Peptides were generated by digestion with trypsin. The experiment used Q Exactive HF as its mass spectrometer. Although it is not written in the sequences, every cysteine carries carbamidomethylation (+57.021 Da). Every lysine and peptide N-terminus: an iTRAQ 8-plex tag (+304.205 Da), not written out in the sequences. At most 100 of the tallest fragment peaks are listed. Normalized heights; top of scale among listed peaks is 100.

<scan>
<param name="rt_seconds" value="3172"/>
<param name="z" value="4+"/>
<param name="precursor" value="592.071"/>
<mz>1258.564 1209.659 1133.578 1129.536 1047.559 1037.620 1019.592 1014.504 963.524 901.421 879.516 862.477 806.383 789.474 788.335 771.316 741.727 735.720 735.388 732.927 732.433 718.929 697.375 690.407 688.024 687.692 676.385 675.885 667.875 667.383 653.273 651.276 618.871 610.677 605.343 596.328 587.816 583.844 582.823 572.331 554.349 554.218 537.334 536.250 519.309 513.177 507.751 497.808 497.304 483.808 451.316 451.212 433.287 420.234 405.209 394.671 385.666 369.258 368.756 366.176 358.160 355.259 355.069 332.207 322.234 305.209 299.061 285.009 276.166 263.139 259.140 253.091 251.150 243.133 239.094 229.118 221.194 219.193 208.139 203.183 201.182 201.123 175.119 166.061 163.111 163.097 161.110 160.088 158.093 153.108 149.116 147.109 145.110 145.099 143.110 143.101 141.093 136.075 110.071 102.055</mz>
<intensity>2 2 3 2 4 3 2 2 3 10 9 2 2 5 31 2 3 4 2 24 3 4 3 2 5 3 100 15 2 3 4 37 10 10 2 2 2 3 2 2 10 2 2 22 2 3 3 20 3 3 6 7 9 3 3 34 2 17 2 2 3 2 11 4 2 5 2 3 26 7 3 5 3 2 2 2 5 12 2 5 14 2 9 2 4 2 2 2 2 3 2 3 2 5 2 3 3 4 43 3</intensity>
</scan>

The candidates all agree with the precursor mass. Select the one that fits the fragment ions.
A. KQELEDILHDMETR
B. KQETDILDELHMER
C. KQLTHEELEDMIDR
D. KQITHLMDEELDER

(A)
Match counts for b and y ions: 24 for A, 6 for B, 3 for C and 3 for D.

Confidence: confident
Labelled peaks:
102.055: E immonium
110.071: H immonium
158.093: y1-NH3
175.119: y1
201.123: int. DI-CO
229.118: int. DI
243.133: int. EL
251.150: int. LH
253.091: int. HD
259.140: y2-NH3
276.166: y2
358.160: int. LED
366.176: int. LHD
369.258: b1²⁺
385.666: y6-H2O²⁺
394.671: y6²⁺
405.209: y3
433.287: b2²⁺
451.212: y7²⁺
497.808: b3²⁺
507.751: y8²⁺
513.177: int. HDME
536.250: y4
554.349: b4²⁺
572.331: b9³⁺
587.816: parent-NH3⁴⁺
610.677: b10³⁺
618.871: b5²⁺
651.276: y5
667.383: b6-H2O²⁺
667.875: b6-NH3²⁺
676.385: b6²⁺
697.375: b12³⁺
732.927: b7²⁺
771.316: y6-NH3
788.335: y6
789.474: b8²⁺
901.421: y7
1014.504: y8
1129.536: y9
1258.564: y10